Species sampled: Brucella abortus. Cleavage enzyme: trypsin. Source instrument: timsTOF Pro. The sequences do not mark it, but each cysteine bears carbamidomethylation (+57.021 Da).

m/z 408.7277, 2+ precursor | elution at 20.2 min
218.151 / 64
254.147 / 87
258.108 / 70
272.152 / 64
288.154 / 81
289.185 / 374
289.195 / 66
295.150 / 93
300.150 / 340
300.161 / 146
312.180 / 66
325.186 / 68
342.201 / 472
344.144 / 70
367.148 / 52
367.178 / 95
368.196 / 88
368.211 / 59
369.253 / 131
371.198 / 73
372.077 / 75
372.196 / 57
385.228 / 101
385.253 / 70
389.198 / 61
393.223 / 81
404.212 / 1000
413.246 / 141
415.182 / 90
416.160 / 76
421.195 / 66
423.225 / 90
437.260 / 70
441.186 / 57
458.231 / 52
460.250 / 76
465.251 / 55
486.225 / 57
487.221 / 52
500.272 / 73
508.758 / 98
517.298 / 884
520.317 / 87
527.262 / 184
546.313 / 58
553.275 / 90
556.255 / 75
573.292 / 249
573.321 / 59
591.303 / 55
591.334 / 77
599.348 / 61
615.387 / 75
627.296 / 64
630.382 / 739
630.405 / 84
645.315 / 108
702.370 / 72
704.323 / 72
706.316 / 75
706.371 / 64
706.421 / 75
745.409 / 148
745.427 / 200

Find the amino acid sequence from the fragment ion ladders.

A neutral mass of 815.441 Da follows from the precursor at m/z 408.7277 with charge 2+.

y ladder (C-terminus first), start = water + proton (19.018):
y2 218.151: +199.133 = perhaps A + K (order unknown)
y3 289.185: +71.034 = A
y4 404.212: +115.027 = D
y5 517.298: +113.086 = L/I
y6 630.382: +113.084 = L/I
y7 745.409: +115.027 = D
MH+ - last y ion: 71.04 = A

b series, N-terminal end first, starting from the mass of a proton (1.007):
b(n) 300.150: +299.143 = a gap (residues unknown)
b(n) 413.246: +113.096 = L/I

From these steps alone: ADLLDA[199.133 Da]. Any L could be I.

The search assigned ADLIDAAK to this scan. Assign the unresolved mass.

- AK: calculated 199.132, observed 199.133
Total: 815.439 Da calculated, 815.441 Da from the precursor.

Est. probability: 99%
Matched peaks: 404.212 [y4], 517.298 [y5], 630.382 [y6], 342.201 [internal-DLI], 289.185 [y3], 300.150 [b3], 745.409 [y7], 413.246 [b4], 500.272 [y5-NH3], 258.108 [internal-DAA], 218.151 [y2]